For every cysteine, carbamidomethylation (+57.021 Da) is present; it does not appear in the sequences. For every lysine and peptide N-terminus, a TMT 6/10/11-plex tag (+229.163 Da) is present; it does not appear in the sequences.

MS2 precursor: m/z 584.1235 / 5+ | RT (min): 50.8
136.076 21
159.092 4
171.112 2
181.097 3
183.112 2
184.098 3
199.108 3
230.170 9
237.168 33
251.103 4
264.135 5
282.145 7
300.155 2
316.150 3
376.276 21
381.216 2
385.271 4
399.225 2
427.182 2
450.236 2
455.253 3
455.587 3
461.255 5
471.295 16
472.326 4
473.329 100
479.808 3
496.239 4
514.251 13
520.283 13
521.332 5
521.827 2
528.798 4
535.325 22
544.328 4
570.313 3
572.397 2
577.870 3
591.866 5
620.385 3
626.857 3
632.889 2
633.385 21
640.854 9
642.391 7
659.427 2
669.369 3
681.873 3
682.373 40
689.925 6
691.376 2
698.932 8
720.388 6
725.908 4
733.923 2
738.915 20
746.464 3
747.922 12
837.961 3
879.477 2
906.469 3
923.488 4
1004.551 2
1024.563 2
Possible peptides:
1) KLS(ph)GDQITLPTTVDYSSVPK | 99%
Modifications: phosphorylation on S3
Formula: C119[13C]12H218N26[15N]3O42P
Theoretical neutral mass: 2915.5865 Da
Mass error: -1.9 ppm
Bonds covered: 10 of 19
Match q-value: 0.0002
From protein: Receptor-binding cancer antigen expressed on SiSo cells (Ebag9, Q9D0V7)
Measured neutral mass: 2915.581 Da
Fragment annotation: 473.329 (y2), 682.373 (b8-H2O(2+)), 237.168 (y2(2+)), 535.325 (b6-H3PO4(2+)), 376.276 (y1), 136.076 (immonium Y), 738.915 (b9-H2O(2+)), 471.295 (b5-H3PO4(2+)), 520.283 (b5(2+)), 514.251 (int PTTVD), 747.922 (b9(2+)), 640.854 (b7(2+)), 230.170 (whole tag), 698.932 (b9-H3PO4(2+)), 282.145 (int PTT-H2O), 591.866 (b7-H3PO4(2+)), 251.103 (int YS), 385.271 (b3-H3PO4(2+)), 746.464 (y5), 837.961 (b11-H2O(2+)), 199.108 (int PT), 316.150 (int TVD), 181.097 (int PT-H2O), 300.155 (int PTT), 691.376 (b8(2+)), 659.427 (y4), 572.397 (y3), 399.225 (int PTTV), 1004.551 (b14(2+)), 171.112 (int PT-CO)

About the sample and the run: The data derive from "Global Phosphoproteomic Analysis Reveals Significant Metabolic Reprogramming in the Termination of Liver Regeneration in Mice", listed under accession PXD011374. The biological material was derived from Mus musculus. The study maps protein phosphorylation in mouse liver at day 5 after partial hepatectomy, the termination phase of liver regeneration. It compares this with control liver. Samples were TMT-labelled and pooled, fractionated by high-pH reverse-phase chromatography, and phosphopeptides were enriched before LC-MS/MS. Recorded for this sample: material: liver; extract: phosphopeptides (IMAC enrichment). Enzymatic digestion was performed using trypsin. Spectra from Q Exactive Plus, fragmentation method HCD.